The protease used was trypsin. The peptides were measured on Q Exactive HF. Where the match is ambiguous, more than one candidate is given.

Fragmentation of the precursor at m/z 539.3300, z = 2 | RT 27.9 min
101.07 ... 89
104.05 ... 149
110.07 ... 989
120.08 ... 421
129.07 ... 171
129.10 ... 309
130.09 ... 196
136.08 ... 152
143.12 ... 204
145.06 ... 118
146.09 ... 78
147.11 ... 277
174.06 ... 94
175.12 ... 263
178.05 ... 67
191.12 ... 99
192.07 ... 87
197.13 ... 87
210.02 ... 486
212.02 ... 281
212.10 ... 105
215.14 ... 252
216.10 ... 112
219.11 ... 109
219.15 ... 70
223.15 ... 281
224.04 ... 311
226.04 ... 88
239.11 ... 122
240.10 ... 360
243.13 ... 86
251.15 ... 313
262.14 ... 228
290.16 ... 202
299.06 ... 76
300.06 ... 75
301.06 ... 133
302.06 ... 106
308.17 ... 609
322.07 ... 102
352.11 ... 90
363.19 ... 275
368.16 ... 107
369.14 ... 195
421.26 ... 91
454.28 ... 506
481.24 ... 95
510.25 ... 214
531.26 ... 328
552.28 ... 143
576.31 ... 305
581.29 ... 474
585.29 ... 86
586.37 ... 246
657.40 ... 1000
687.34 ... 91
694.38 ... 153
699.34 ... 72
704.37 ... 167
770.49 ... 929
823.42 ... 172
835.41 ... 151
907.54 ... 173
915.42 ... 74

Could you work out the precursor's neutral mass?
Take the m/z, subtract 1.00728, multiply what remains by 2, and you get 1076.645 Da.

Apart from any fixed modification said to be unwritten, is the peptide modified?
No modification to report.

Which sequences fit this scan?
AVHLAVQAIR, very strong, 99%

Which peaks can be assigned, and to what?
m/z 101.07: imm(Q)
m/z 110.07: imm(H)
m/z 143.12: a2
m/z 175.12: y1
m/z 290.16: b3-H2O
m/z 308.17: b3
m/z 421.26: b4
m/z 454.28: y8^2+
m/z 586.37: y5
m/z 657.40: y6
m/z 770.49: y7
m/z 907.54: y8

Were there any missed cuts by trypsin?
Zero.

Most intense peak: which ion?
The peak at m/z 657.40 comes from y6, that is, the last 6 residues (AVQAIR), charge 1+.